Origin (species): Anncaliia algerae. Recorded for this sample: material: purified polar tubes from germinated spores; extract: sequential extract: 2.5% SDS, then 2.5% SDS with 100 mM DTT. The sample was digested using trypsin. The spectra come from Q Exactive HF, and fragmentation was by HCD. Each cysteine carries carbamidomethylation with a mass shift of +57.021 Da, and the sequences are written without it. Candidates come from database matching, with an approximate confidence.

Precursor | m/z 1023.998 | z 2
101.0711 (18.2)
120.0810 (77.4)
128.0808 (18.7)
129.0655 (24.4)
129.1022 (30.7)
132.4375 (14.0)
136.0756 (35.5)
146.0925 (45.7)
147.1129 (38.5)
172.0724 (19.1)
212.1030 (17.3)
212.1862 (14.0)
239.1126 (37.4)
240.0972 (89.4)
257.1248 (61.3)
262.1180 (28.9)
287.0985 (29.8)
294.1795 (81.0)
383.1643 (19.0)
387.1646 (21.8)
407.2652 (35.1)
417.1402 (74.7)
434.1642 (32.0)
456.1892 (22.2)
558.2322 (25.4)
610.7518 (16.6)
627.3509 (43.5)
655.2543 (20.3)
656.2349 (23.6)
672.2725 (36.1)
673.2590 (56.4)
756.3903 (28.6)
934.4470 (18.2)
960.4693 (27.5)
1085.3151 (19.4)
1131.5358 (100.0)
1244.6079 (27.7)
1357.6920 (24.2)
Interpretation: QQFNGDLIGNGFEGYIFK
P(correct): 99%
Modifications: none
Matched intensity: 74%
Bond coverage: 10 of 17
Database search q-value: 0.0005
Source protein: 40S ribosomal protein S6 (H312_01338, A0A059F238)
Species: Anncaliia algerae
Labelled peaks:
101.0711,a1
120.0810,immonium F
129.1022,y1-H2O
136.0756,immonium Y
147.1129,y1
172.0724,int. NG
239.1126,b2-H2O
240.0972,b2-NH3
257.1248,b2
262.1180,int. FN
287.0985,int. NGD
294.1795,y2
387.1646,b3-NH3
407.2652,y3
434.1642,int. FNGD
558.2322,b5-NH3
627.3509,y5
672.2725,b6-H2O
673.2590,b6-NH3
756.3903,y6
960.4693,y8
1131.5358,y10
1244.6079,y11
1357.6920,y12